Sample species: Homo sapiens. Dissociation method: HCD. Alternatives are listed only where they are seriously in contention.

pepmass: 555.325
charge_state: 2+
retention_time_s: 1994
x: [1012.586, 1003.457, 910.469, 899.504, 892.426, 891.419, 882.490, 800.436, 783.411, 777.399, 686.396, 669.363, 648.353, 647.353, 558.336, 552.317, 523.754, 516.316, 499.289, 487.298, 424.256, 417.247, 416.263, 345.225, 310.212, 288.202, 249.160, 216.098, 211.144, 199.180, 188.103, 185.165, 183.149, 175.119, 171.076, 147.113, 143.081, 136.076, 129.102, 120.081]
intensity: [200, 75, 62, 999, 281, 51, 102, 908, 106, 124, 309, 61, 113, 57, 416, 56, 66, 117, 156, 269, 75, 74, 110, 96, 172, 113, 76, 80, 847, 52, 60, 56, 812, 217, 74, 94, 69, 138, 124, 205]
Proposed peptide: PLVNQAAAGLR
How sure: confident, 99%
Molecular formula: C48H84N16O14
Order not shown by the fragments: none
Fragment annotation: 143.081: internal-AA, 175.119: y1, 183.149: a2, 211.144: b2, 288.202: y2, 310.212: b3, 345.225: y3, 416.263: y4, 424.256: b4, 487.298: y5, 552.317: b5, 558.336: y6, 669.363: y7-17, 686.396: y7, 783.411: y8-17, 800.436: y8, 899.504: y9, 1012.586: y10